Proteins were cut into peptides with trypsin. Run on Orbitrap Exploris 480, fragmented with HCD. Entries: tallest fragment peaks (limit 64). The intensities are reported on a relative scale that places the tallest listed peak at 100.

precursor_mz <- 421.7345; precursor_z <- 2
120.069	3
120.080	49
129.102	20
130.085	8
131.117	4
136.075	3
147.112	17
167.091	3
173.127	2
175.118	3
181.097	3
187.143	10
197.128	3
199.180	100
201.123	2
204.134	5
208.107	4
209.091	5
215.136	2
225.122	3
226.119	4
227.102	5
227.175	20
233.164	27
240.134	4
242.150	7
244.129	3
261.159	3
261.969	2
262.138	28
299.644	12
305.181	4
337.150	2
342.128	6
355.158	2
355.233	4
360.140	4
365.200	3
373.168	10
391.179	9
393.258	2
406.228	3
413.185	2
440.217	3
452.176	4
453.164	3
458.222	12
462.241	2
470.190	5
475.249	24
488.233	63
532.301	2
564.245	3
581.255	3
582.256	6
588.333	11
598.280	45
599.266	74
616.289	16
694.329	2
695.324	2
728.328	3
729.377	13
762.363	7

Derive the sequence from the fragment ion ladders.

The neutral mass of the precursor (m/z 421.7345, 2+) is 841.454 Da.

Beginning at water plus a proton (19.018), read the y ions from the C-terminus:
y1 147.112: +128.094 = K
y2 262.138: +115.026 = D
y3 391.179: +129.041 = E
y4 488.233: +97.054 = P
y5 616.289: +128.056 = Q
y6 729.377: +113.088 = L/I
From the end of the y ladder to the whole peptide (MH+): 113.08 = L/I

b series, read from the N-terminus, beginning at a proton (1.007):
b2 227.175: +226.168 = perhaps L/I + L/I
b3 355.233: +128.058 = Q

The sequence assigned to this spectrum is LIQPEDK, and its computed mass is 841.455 Da. These steps cannot tell L from I.

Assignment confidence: firm
Annotated peaks: y1-H2O at 129.10; y1-NH3 at 130.09; y1 at 147.11; a2 at 199.18; int(PE-H2O) at 209.09; int(QP) at 226.12; int(PE) at 227.10; b2 at 227.18; int(IQ) at 242.15; y2-H2O at 244.13; y2 at 262.14; y5-H2O 2+ at 299.64; int(QPE-H2O) at 337.15; int(PED) at 342.13; int(QPE) at 355.16; b3 at 355.23; y3-H2O at 373.17; y3 at 391.18; y4 at 488.23; y5-H2O at 598.28; y5-NH3 at 599.27; y5 at 616.29; y6 at 729.38